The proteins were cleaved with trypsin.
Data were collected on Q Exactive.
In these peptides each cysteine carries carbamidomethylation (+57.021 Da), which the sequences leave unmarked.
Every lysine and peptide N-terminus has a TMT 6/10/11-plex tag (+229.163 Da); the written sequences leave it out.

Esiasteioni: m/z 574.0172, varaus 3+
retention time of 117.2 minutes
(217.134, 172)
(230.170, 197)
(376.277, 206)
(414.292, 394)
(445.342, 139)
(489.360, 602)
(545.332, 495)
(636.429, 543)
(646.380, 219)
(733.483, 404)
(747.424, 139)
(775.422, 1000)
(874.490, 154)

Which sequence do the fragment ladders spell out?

The neutral mass calculated from the precursor m/z 574.0172 and charge 3+ is 1719.030 Da.

y ladder (C-terminus first), start = water + proton (19.018):
y1 376.277: +357.259 = K(+229.16)
y2 489.360: +113.083 = L/I
y3 636.429: +147.069 = F
y4 733.483: +97.054 = P
Last y ion to MH+: 986.55 = an open gap

b series, read from the N-terminus, starting from a proton (1.007):
b2 414.292: +413.285 = a gap consistent with A + L/I, after taking off the terminal +229.16
b3 545.332: +131.040 = M
b4 646.380: +101.048 = T
b5 775.422: +129.042 = E
b6 874.490: +99.068 = V

Between the cleavages of b 874.490 and y 733.483, by the precursor mass: 113.07 = L/I

Putting the steps together: (413.285 Da)MTEVLPFLK. This is not a full sequence. L stands for leucine or isoleucine, which have the same mass.

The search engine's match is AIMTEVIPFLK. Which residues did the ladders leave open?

(+229.16)-AI weighs 413.284, for the gap of 413.285.
Its calculated mass is 1719.041 Da, and the precursor gives 1719.030.

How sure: secure
Ions assigned: 775.422 (b5); 489.360 (y2); 636.429 (y3); 545.332 (b3); 733.483 (y4); 414.292 (b2); 646.380 (b4); 376.277 (y1); 230.170 (intact tag); 874.490 (b6); 747.424 (a5)